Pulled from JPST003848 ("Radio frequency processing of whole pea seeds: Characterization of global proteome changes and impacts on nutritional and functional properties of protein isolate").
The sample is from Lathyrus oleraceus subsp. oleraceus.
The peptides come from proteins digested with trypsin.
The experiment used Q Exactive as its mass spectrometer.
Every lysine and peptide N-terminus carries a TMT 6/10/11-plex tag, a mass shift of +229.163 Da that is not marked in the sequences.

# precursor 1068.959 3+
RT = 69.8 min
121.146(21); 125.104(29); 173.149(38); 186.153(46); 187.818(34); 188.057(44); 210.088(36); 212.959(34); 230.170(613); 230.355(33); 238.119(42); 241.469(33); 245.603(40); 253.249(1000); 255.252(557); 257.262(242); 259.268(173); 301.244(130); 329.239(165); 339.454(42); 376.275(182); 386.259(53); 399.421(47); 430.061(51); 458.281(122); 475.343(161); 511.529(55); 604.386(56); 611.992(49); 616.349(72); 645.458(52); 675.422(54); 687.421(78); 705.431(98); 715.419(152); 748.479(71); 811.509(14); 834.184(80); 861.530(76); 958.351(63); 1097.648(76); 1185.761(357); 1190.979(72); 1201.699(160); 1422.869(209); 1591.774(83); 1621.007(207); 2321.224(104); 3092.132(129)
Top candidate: VETGVIKPGM(ox)VVTFAPTGLQTEVK, 90%
Formula: C137[13C]12H249N30[15N]3O41S
Intensity explained: 44%
Neutral mass: 3203.855 Da
Residues whose order the peaks leave open: T3-G4, I6-K7, P8-A15, P16-Q20
Fragment ions: whole tag = 230.170; a1 = 301.244; b1 = 329.239; y1 = 376.275; b2 = 458.281; y2 = 475.343; y3 = 604.386; b4 = 616.349; y4-H2O = 687.421; y4 = 705.431; b5 = 715.419; b7 = 1185.761; y9 = 1201.699; b10-CH4SO = 1422.869; b12-CH4SO = 1621.007